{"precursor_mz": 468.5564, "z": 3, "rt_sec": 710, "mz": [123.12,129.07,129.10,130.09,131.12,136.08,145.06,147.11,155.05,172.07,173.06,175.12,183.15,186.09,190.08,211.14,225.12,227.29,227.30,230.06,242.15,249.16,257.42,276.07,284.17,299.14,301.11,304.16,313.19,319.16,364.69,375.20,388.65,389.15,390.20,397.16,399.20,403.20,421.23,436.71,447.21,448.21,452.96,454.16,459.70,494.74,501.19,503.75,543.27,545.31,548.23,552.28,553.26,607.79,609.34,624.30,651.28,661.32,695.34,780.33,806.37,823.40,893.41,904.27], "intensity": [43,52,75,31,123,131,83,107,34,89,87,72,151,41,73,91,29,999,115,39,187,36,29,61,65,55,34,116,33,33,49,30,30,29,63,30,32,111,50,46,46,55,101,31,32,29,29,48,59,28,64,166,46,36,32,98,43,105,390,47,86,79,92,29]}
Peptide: DGQPLLEDDHHK (almost certain)
Calculated mass: 1402.6477 Da
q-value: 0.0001
Protein match: Hemicentin-1 (HMCN1, Q96RW7)
Protein's organism: Homo sapiens
Annotation:
y_9(2+)	552.28
y_1	147.11
y_7	893.41
b_2	173.06
a_2	145.06
y_1-18	129.10
y_2	284.17
y_9-18(2+)	543.27
y_3	421.23
y_8(2+)	503.75
y_6	780.33
y_7(2+)	447.21
y_5	651.28
y_10-17(2+)	607.79
b_2-18	155.05
b_3	301.11
y_1-17	130.09
y_8-18(2+)	494.74
Likely interfering peptide: LQAAYAGDK (2+), giving b_2 242.15, b_3 313.19, y_3 319.16, y_4 390.20, y_5 553.26, y_6 624.30, y_7 695.34, y_8 823.40

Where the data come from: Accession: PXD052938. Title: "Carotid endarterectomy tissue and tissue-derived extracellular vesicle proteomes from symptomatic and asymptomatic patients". Species sampled: Homo sapiens. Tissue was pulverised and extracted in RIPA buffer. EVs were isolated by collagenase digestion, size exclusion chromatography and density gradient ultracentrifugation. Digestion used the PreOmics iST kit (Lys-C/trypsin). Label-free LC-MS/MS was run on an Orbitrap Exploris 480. Proteins were cut into peptides with trypsin. Acquisition details: instrument Orbitrap Exploris 480, fragmentation HCD.